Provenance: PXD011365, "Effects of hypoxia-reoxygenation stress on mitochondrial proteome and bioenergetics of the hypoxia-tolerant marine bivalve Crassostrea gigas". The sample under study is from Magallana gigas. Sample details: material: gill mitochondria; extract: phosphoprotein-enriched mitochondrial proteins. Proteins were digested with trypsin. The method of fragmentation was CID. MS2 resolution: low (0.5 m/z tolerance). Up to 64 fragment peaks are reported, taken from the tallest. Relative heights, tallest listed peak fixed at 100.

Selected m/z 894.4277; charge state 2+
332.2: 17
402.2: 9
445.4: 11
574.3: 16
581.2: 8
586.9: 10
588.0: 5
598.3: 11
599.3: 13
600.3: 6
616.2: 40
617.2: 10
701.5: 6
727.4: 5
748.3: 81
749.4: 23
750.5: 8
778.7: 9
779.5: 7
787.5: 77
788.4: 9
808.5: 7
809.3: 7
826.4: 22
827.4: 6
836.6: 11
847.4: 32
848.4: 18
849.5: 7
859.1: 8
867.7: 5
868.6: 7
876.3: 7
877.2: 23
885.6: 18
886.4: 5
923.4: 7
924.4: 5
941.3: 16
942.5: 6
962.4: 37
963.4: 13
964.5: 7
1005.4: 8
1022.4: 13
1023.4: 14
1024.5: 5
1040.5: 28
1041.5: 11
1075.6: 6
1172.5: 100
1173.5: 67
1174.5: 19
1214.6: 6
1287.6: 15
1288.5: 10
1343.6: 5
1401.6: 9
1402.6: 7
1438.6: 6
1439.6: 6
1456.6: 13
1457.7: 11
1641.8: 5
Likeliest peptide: TLGDNDPLDVC(pam)EIGQK, 90%
Modified residues: propionamide on C11; Molecular formula: C74H122N20O29S; Calculated mass: 1786.8407 Da; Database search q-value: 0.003; Stretches of unproven order: T1-L2, G3-D4, G14-Q15
Peak labels:
  332.2 y3
  445.4 y4
  574.3 y5
  748.3 y6
  847.4 y7
  962.4 y8
  1075.6 y9
  1172.5 y10
  586.9 y10++
  1287.6 y11
  1401.6 y12
  701.5 y12++
  787.5 y14++
  616.2 b6
  826.4 b8
  941.3 b9
  1040.5 b10
  1214.6 b11
  1343.6 b12
  1456.6 b13
  1641.8 b15
  598.3 b6-H2O
  599.3 b6-NH3
  808.5 b8-H2O
  809.3 b8-NH3
  923.4 b9-H2O
  1022.4 b10-H2O
  1023.4 b10-NH3
  1438.6 b13-H2O
  885.6 parent-H2O++
  600.3 b6-NH3 M+1
  617.2 b6 M+1
  749.4 y6 M+1
  827.4 b8 M+1
  848.4 y7 M+1
  942.5 b9 M+1
  963.4 y8 M+1
  1024.5 b10-NH3 M+1
  1041.5 b10 M+1
  1173.5 y10 M+1
  1288.5 y11 M+1
  1402.6 y12 M+1
  1457.7 b13 M+1